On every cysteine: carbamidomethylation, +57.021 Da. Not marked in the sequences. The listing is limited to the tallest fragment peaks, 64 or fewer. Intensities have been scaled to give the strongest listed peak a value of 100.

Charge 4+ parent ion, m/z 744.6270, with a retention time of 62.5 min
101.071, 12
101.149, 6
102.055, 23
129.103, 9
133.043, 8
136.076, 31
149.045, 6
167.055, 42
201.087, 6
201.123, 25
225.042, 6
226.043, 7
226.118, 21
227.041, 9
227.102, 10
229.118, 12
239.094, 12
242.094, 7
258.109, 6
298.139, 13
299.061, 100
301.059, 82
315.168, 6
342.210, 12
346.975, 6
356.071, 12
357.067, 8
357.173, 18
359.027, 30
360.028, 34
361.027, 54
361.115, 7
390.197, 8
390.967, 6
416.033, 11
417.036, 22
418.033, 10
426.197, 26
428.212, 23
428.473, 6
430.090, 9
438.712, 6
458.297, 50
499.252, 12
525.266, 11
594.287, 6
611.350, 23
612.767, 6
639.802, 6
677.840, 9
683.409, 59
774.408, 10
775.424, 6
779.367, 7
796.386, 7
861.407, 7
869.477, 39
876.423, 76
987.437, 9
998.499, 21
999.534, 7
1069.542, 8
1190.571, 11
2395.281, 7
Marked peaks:
m/z 101.07: imm. Q
m/z 102.06: imm. E
m/z 129.10: y(1)-H2O+
m/z 133.04: imm. C(cam)
m/z 136.08: imm. Y
m/z 258.11: internal AEG
m/z 342.21: y(6)++
m/z 361.12: internal CEA
m/z 458.30: y(4)+
m/z 611.35: b(6)+
m/z 683.41: y(6)+
m/z 774.41: b(7)+
m/z 869.48: y(8)+
m/z 998.50: y(9)+
m/z 1069.54: y(10)+
Likeliest peptide: KPQSAVYSTGSNGILLCEAEGEPQPTIK at M+1
Assignment confidence: fair
Close rivals: KPQSAVYSTGSN(+0.98)GILLCEAEGEPQPTIK (speculative)
Taxon: Homo sapiens
Observed mass: 2974.479 Da (M+1 peak)

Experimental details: The biological material was derived from Homo sapiens. Fragmentation used: HCD.